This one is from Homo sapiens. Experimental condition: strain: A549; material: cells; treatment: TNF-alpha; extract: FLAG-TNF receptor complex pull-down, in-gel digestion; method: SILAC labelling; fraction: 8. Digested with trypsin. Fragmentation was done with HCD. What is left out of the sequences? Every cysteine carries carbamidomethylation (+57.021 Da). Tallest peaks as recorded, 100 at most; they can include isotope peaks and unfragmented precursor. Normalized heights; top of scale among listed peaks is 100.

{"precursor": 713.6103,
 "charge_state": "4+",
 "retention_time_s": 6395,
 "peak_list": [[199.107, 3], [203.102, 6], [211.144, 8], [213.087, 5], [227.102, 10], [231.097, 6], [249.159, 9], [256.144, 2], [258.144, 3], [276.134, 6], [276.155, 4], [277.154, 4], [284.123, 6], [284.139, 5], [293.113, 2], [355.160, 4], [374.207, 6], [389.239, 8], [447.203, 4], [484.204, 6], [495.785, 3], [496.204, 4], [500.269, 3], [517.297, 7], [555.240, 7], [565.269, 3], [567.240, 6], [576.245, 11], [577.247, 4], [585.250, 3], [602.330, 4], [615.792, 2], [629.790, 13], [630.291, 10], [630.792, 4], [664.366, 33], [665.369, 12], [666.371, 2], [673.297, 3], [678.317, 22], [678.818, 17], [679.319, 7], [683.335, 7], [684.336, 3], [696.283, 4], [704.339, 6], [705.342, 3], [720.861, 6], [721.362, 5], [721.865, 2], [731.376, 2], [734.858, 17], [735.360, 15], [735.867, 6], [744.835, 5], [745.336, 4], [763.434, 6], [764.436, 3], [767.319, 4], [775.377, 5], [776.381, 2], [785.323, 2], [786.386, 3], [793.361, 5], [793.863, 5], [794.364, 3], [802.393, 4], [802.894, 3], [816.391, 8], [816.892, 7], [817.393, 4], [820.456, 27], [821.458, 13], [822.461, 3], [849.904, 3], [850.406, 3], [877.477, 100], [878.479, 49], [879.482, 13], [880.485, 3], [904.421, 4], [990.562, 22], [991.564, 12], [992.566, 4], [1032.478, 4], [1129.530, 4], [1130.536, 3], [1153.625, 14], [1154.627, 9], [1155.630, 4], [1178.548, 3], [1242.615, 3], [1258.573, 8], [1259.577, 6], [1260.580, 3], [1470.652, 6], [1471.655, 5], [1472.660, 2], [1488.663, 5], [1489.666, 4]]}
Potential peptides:
#1 ETPEGAEAKPWYEPIYLGGVFQLEK (prob. 99%)
PTMs: none
Theoretical neutral mass: 2850.4116 Da
Mass error: +0.2 ppm
Species: Homo sapiens
Neutral mass: 2850.412 Da
Residues the ladder does not order: E1-T2, P3-A6, E7-A8, K9-E13, E24-K25
Interpreted peaks:
  276.155 y2
  389.239 y3
  517.297 y4
  664.366 y5
  763.434 y6
  820.456 y7
  877.477 y8
  990.562 y9
  495.785 y9 2+
  1153.625 y10
  231.097 b2
  585.250 b6
  785.323 b8
  1488.663 b13
  744.835 b13 2+
  793.361 b14 2+
  849.904 b15 2+
  258.144 y2-H2O
  500.269 y4-NH3
  213.087 b2-H2O
  496.204 b5-H2O
  567.240 b6-H2O
  696.283 b7-H2O
  767.319 b8-H2O
  1178.548 b11-H2O
  1470.652 b13-H2O
  203.102 a2
  199.107 internal TP
  211.144 internal PI
  227.102 internal PE
  249.159 internal IY-CO
  256.144 internal PW-CO
  276.134 internal FQ
  277.154 internal IY
  284.123 internal PEG
  284.139 internal PW
  293.113 internal YE
  355.160 internal PEGA
  374.207 internal PIY
  447.203 internal PWY
  484.204 internal PEGAE
  555.240 internal PEGAEA
  576.245 internal PWYE
  673.297 internal PWYEP
  786.386 internal PWYEPI
  577.247 internal PWYE iso1
  665.369 y5 iso1
  666.371 y5 iso2
  745.336 b13 2+ iso1
  764.436 y6 iso1
  793.863 b14 2+ iso1
  794.364 b14 2+ iso2
  821.458 y7 iso1
  822.461 y7 iso2
  850.406 b15 2+ iso1
  878.479 y8 iso1
  879.482 y8 iso2
  880.485 y8 iso3
  991.564 y9 iso1
  992.566 y9 iso2
  1154.627 y10 iso1
  1155.630 y10 iso2
  1471.655 b13-H2O iso1
  1472.660 b13-H2O iso2
  1489.666 b13 iso1